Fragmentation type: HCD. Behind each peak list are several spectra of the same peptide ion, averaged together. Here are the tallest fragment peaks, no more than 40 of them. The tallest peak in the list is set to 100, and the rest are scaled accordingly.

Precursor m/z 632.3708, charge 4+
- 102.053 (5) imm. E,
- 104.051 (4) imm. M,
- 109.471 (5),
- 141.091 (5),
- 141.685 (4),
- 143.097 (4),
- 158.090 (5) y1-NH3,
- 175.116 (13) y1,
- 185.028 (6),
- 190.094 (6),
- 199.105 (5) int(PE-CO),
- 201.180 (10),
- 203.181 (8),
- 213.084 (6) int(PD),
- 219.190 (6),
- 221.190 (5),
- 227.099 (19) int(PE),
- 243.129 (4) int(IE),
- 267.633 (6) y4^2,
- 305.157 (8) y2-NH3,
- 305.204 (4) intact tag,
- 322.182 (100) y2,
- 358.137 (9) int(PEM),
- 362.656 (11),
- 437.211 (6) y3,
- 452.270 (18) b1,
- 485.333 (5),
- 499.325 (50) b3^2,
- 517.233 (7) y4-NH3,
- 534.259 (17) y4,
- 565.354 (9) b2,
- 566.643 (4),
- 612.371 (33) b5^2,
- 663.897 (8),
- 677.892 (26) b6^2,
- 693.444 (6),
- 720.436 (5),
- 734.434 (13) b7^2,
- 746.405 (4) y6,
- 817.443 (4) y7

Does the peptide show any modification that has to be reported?
Yes. Mods: an iTRAQ 8-plex tag on the N-terminus and an iTRAQ 8-plex tag on K3.

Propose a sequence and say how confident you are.
[+304.2054]-FLK[+304.2054]PEMLIEALVPDFR
Certainty: 0.99

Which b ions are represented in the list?
b1, b2, b3, b5, b6 and b7.